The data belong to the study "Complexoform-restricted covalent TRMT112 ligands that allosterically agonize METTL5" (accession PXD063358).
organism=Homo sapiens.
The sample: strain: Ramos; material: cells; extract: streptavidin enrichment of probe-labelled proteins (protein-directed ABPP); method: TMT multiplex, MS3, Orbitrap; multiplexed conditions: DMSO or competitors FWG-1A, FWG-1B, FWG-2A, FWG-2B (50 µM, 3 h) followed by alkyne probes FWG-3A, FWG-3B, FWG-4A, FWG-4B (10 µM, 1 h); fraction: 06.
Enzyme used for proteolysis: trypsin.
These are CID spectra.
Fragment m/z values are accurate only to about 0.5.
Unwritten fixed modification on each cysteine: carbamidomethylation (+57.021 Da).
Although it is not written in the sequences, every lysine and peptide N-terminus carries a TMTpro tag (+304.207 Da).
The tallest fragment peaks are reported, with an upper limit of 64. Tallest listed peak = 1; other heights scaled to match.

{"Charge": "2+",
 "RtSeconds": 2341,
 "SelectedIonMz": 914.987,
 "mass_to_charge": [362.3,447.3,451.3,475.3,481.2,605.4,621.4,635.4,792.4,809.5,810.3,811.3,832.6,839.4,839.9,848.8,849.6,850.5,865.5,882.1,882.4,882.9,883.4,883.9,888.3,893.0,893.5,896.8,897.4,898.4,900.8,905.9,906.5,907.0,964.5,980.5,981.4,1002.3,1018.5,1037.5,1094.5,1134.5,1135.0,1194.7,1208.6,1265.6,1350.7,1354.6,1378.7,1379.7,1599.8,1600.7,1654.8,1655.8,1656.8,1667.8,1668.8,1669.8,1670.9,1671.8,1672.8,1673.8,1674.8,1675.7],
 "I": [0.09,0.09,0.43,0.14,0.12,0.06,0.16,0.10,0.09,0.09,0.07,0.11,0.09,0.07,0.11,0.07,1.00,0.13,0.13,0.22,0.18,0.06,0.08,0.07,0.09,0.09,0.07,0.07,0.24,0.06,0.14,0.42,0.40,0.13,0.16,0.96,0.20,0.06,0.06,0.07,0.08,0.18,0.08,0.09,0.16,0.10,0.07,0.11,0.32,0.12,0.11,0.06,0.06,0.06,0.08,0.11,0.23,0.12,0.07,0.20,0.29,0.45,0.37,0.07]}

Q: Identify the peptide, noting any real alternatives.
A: GICTEDGGNGIK (confidence 99%)

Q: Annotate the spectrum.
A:
- y1, 451.3
- y3, 621.4
- y5, 792.4
- y6, 849.6
- y7, 964.5
- y9, 1194.7
- y10, 1354.6
- b1, 362.3
- b2, 475.3
- b3, 635.4
- b5, 865.5
- b6, 980.5
- b7, 1037.5
- b8, 1094.5
- b9, 1208.6
- b10, 1265.6
- b11, 1378.7
- y6-NH3, 832.6
- a2, 447.3
- a11, 1350.7
- precursor-H2O 2+, 905.9
- y6 iso1, 850.5
- b6 iso1, 981.4
- b11 iso1, 1379.7

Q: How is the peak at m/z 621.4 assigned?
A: The signal at m/z 621.4 is annotated y3: the last 3 residues (GIK), charge 1+.

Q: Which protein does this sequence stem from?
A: Tyrosine-protein kinase JAK1 (JAK1, P23458), residues 942 to 953.

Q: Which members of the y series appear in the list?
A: y1, y3, y5, y6, y7, y9 and y10.